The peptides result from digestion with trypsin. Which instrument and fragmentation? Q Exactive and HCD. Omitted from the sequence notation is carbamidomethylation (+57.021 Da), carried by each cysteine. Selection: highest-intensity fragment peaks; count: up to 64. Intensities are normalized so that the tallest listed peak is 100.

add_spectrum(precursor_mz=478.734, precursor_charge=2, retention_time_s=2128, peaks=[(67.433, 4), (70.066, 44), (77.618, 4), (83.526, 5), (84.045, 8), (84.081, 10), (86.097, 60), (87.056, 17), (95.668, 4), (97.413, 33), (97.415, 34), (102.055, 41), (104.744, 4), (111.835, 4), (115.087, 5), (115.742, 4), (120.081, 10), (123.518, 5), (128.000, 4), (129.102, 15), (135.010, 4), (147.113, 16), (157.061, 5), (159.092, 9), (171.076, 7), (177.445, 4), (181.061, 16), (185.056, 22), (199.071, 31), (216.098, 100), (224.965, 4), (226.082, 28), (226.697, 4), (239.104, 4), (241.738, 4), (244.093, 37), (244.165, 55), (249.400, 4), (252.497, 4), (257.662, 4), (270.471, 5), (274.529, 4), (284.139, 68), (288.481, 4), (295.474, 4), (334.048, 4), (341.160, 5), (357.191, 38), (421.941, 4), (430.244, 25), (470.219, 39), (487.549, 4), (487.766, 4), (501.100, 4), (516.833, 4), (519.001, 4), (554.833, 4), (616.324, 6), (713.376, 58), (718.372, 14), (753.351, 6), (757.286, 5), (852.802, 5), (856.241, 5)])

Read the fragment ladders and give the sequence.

For precursor m/z 478.734 and charge 2+: neutral mass 955.453 Da.

y-ion series, C-terminus onward, starting at 19.018 (water plus a proton):
y1 147.113: +128.095 = K
y2 244.165: +97.052 = P
y3 430.244: +186.079 = W
y4 616.324: +186.080 = W
y5 713.376: +97.052 = P
What remains between the final y ion and the whole peptide (MH+)? 243.08 = a gap, perhaps D + Q, or E + N, or G + W

Result: [243.08 Da]PWWPK, incomplete where a mass is shown.

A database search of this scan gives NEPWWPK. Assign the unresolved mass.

243.08 Da is NE, whose residues add up to 243.086.
Peptide mass: 955.455 Da (calculated).

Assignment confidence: very high
Peak assignments:
imm(P): 70.066
imm(E-H2O): 84.045
imm(K-NH3): 84.081
a1: 87.056
imm(E): 102.055
y1-H2O: 129.102
y1: 147.113
imm(W): 159.092
a2: 216.098
b2-H2O: 226.082
b2: 244.093
y2: 244.165
PW internal: 284.139
y5 2+: 357.191
y3: 430.244
precursor-NH3 2+: 470.219
y4: 616.324
y5: 713.376